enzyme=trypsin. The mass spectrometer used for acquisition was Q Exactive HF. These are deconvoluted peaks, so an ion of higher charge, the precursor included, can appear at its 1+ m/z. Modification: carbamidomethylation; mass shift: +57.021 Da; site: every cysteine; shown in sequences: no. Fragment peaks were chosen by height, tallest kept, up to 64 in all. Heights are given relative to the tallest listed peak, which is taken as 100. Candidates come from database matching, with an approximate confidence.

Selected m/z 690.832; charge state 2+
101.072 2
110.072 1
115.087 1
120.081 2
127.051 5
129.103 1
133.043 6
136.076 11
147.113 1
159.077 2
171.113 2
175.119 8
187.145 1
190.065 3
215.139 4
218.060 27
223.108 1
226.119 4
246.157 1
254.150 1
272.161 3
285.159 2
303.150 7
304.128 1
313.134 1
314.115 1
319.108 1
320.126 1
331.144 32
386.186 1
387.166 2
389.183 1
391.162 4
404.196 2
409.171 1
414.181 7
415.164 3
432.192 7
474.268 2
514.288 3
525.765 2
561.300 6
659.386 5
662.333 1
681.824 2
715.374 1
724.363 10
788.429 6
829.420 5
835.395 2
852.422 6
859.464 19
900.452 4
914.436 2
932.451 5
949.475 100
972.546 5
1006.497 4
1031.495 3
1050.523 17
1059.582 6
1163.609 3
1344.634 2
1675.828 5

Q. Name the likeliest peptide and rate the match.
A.
  CGLTPQYSGLER - 0.99

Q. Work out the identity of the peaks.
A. 101.072 [immonium Q], 133.043 [a(1)], 136.076 [immonium Y], 171.113 [internal GL], 175.119 [y(1)], 187.145 [internal LT-CO], 190.065 [a(2)], 215.139 [internal LT], 218.060 [b(2)], 226.119 [internal PQ], 254.150 [internal GLT-H2O], 272.161 [internal GLT], 303.150 [a(3)], 313.134 [b(3)-H2O], 331.144 [b(3)], 389.183 [internal PQY], 404.196 [a(4)], 414.181 [b(4)-H2O], 432.192 [b(4)], 474.268 [y(4)], 525.765 [y(9)^2], 561.300 [y(5)], 681.824 [precursor-H2O^2], 724.363 [y(6)], 835.395 [y(7)-NH3], 852.422 [y(7)], 932.451 [y(8)-NH3], 949.475 [y(8)], 1050.523 [y(9)], 1163.609 [y(10)]

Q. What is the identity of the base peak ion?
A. m/z 949.475 is labelled y(8), which refers to the last 8 residues (PQYSGLER), charge 1+.

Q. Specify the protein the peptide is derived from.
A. Glutathione peroxidase (gpx1, A0ABY3ZBB2), residues 35 to 46.

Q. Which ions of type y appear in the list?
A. y1, y4, y5, y6, y7, y8, y9 and y10.